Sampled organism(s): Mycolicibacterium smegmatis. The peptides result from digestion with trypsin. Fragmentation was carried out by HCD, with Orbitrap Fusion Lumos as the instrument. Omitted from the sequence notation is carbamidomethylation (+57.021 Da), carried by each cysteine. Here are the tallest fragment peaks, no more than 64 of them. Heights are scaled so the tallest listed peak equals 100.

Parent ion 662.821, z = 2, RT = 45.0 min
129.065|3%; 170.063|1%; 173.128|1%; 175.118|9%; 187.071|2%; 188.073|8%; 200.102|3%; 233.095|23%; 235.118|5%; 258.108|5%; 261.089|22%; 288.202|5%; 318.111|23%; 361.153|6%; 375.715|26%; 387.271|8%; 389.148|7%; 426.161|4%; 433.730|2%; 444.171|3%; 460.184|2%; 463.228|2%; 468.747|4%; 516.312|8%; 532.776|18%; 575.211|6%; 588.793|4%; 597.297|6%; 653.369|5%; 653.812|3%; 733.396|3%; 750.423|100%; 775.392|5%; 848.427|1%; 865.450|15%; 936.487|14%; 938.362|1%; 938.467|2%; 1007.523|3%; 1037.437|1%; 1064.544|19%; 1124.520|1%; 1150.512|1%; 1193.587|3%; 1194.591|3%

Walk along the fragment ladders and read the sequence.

Precursor m/z = 662.821, charge = 2+, neutral mass = 1323.627 Da.

With water plus a proton (19.018) as the starting point, the y ladder from the C-terminus reads:
y1 175.118: +156.100 = R
y2 288.202: +113.084 = L/I
y3 387.271: +99.069 = V
y4 516.312: +129.041 = E
y5 653.369: +137.057 = H
y6 750.423: +97.054 = P
y7 865.450: +115.027 = D
y8 936.487: +71.037 = A
y9 1007.523: +71.036 = A
y10 1064.544: +57.021 = G
y11 1193.587: +129.043 = E
From the last y ion to the whole peptide (MH+): 131.05 = M

b ladder as read from the N-terminus, with a proton (1.007) as the base:
b2 261.089: +260.082 = perhaps E + M (order unknown)
b3 318.111: +57.022 = G
b4 389.148: +71.037 = A
b5 460.184: +71.036 = A
b6 575.211: +115.027 = D
b ion 938.362: +363.151 = residues not identified by this step
b ion 1037.437: +99.075 = V
b ion 1150.512: +113.075 = L/I
The whole peptide (MH+ - H2O) lies 156.11 above the last b ion, matching R

The assignment is MEGAADPHEVLR, and calculation gives its mass as 1323.624 Da. Caveat: nothing in these steps tells L from I.

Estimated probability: 99%
Marked peaks:
internal-GA	129.065
y1	175.118
internal-EG	187.071
internal-GAA	200.102
a2	233.095
internal-PH	235.118
internal-EGA	258.108
b2	261.089
y2	288.202
b3	318.111
a4	361.153
y6^2	375.715
y3	387.271
b4	389.148
b5	460.184
internal-PHEV	463.228
y8^2	468.747
y4	516.312
y10^2	532.776
b6	575.211
y11^2	597.297
y5	653.369
precursor-18^2	653.812
y6-17	733.396
y6	750.423
y7-17	848.427
y7	865.450
y8	936.487
b9	938.362
y9	1007.523
b10	1037.437
y10	1064.544
b11	1150.512
y11	1193.587
y11+i	1194.591